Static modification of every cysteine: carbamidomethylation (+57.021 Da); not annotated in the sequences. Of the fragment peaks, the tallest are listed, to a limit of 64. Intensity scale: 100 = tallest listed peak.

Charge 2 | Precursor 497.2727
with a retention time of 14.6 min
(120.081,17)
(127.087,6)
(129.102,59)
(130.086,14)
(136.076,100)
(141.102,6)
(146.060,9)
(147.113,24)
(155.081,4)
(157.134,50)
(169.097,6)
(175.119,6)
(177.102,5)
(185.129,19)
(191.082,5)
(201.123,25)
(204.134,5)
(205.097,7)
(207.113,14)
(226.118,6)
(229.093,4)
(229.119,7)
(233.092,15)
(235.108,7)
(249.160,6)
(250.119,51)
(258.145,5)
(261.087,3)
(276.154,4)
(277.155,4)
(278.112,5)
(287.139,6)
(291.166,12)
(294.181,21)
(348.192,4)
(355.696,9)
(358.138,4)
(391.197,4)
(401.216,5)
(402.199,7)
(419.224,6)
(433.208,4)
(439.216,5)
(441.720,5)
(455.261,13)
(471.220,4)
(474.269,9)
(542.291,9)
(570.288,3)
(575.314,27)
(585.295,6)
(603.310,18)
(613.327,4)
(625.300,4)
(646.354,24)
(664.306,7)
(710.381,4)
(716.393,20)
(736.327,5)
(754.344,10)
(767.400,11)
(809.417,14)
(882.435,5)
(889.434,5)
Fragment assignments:
immonium Y: 136.076
y1-H2O: 129.102
a2: 157.134
b6: 575.314
y1: 147.113
y7: 646.354
b2: 185.129
y1-NH3: 130.086
y8: 809.417
y3: 291.166
y4-NH3: 402.199
b4: 419.224
y2: 204.134
b4-H2O: 401.216
internal YAGV: 391.197
b3: 348.192
Candidate: ALYAGVQSGK
Reliability: secure
Alternative assignments: -
Modifications: none; Molecular formula: C44H72N12O14; Theoretical neutral mass: 992.5291 Da; Precursor mass error: +1.8 ppm; Matched intensity: 47%; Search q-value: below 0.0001
Probable second peptide in the scan: IKEWYEK (2+), giving y2 276.154, y3 439.216, y4 625.300, y5 754.344, y6 882.435

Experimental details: organism=Chlamydomonas reinhardtii. The protease here was trypsin. These are HCD spectra acquired on Q Exactive HF.